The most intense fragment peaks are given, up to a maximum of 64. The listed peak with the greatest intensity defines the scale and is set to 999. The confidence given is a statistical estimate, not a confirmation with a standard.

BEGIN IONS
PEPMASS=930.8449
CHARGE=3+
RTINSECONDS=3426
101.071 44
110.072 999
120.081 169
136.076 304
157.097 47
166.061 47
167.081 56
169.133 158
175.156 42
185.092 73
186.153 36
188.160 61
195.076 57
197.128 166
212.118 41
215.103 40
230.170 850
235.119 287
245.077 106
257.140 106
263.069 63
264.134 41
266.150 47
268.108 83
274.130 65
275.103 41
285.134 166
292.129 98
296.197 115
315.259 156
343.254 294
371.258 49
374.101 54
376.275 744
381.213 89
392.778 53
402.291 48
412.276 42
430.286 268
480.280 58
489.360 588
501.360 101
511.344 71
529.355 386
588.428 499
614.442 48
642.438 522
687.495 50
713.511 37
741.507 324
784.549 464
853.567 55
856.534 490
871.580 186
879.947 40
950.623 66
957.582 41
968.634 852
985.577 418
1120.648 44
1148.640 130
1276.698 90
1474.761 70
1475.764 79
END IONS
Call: [TMT6plex]-LSVLVDEYQM[Oxidation]DFHPSPVVLK[TMT6plex] (confidence 0.99)
Chemical formula: C123[13C]8H206N26[15N]2O36S
Monoisotopic mass: 2789.5079 Da
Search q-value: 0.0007
Source protein: Mitofusin-2 (Mfn2, Q80U63)
Neutral mass: 2789.513 Da
Stretches of unproven order: M10-H13
Fragment assignments: 101.071 immonium Q; 110.072 immonium H; 120.081 immonium F; 136.076 immonium Y; 157.097 internal PS-CO; 167.081 internal PS-H2O; 169.133 internal PV-CO; 185.092 internal PS; 197.128 internal PV; 215.103 internal VD; 230.170 cleaved tag; 235.119 internal HP; 245.077 internal DE; 257.140 internal FH-CO; 263.069 internal M[Oxidation]D; 264.134 internal YQ-CO; 285.134 internal FH; 292.129 internal YQ; 296.197 internal PVV; 315.259 a1; 343.254 b1; 376.275 y1; 381.213 internal PSPV; 392.778 y5 2+; 402.291 a2; 412.276 b2-H2O; 430.286 b2; 480.280 internal PSPVV; 489.360 y2; 501.360 a3; 511.344 b3-H2O; 529.355 b3; 588.428 y3; 614.442 a4; 642.438 b4; 687.495 y4; 713.511 a5; 741.507 b5; 784.549 y5; 853.567 y6-H2O; 856.534 b6; 871.580 y6; 950.623 y7-H2O; 957.582 a7; 968.634 y7; 985.577 b7; 1120.648 a8; 1148.640 b8; 1276.698 b9; 1474.761 b11-CH4SO; 1475.764 b11-CH4SO isotope

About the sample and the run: The sample comes from Mus musculus. Sample conditions: strain: C57BL/6 background; material: tibialis anterior muscle; health: mixed: healthy and Duchenne muscular dystrophy models; multiplexed genotypes: wild type, mdx, mdx52 (3 mice each); fraction: IEF fraction 56. Proteolysis: trypsin. Which instrument and fragmentation? Q Exactive and HCD.